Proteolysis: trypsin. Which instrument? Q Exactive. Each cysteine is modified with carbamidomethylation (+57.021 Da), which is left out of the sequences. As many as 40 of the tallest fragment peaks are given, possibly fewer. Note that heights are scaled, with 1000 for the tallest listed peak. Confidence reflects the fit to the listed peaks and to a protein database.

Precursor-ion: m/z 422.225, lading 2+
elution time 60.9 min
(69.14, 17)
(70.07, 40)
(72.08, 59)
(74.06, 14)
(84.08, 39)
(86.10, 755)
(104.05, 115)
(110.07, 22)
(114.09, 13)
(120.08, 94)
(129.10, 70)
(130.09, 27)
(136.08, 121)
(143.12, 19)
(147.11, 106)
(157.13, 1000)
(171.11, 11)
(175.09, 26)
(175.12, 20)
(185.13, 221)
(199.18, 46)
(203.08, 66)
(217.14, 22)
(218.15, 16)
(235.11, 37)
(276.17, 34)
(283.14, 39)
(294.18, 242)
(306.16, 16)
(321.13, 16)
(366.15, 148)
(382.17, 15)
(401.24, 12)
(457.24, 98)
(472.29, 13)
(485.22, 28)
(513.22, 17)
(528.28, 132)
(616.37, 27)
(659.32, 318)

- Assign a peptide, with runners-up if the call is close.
  #1 AIMAYFK (prob. 99%)

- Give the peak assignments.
  157.13 = a2 | 86.10 = L/I immonium | 659.32 = y5 | 294.18 = y2 | 185.13 = b2 | 366.15 = int. MAY | 528.28 = y4 | 136.08 = Y immonium | 104.05 = M immonium | 147.11 = y1 | 457.24 = y3 | 120.08 = F immonium | 129.10 = y1-H2O | 203.08 = int. MA | 84.08 = K-NH3 immonium | 235.11 = int. AY | 276.17 = y2-H2O | 130.09 = y1-NH3 | 175.09 = int. MA-CO | 513.22 = int. MAYF | 382.17 = int. AYF

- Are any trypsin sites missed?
  Zero.

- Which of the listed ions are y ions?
  y1, y2, y3, y4 and y5.